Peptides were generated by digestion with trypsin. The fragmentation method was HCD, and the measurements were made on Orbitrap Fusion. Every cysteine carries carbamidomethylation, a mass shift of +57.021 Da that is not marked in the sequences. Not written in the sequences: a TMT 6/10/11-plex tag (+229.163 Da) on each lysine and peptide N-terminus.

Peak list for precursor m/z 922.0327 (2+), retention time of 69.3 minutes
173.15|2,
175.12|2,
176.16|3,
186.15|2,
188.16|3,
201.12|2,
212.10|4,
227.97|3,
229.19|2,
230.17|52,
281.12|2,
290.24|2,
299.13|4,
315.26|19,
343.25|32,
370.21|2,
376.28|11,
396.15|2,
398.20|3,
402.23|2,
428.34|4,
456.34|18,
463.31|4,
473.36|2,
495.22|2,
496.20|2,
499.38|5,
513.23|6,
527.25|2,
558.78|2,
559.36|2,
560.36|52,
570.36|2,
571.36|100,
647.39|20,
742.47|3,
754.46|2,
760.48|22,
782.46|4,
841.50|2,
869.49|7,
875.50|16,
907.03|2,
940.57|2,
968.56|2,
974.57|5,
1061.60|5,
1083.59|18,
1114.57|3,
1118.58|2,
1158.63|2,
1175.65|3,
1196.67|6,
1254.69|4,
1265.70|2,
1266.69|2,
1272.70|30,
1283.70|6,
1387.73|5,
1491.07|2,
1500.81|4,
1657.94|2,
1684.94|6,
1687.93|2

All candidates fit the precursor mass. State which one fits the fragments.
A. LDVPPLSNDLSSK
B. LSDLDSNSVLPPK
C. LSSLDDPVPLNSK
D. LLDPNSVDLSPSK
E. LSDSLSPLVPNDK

D (LLDPNSVDLSPSK). The counts of b and y ions that match are 4 for A, 3 for B, 5 for C, 21 for D and 3 for E.

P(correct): 99%
Matched peaks:
- 201.12: internal LS
- 212.10: internal PN
- 230.17: tag ion
- 281.12: internal PNS-H2O
- 299.13: internal PNS
- 315.26: a1
- 343.25: b1
- 376.28: y1
- 398.20: internal PNSV
- 428.34: a2
- 456.34: b2
- 463.31: y2
- 513.23: internal PNSVD
- 560.36: y3
- 571.36: b3
- 647.39: y4
- 742.47: y5-H2O
- 754.46: a5
- 760.48: y5
- 782.46: b5
- 841.50: a6
- 869.49: b6
- 875.50: y6
- 940.57: a7
- 968.56: b7
- 974.57: y7
- 1061.60: y8
- 1083.59: b8
- 1158.63: y9-NH3
- 1175.65: y9
- 1196.67: b9
- 1254.69: y10-H2O
- 1265.70: b10-H2O
- 1272.70: y10
- 1283.70: b10
- 1387.73: y11
- 1500.81: y12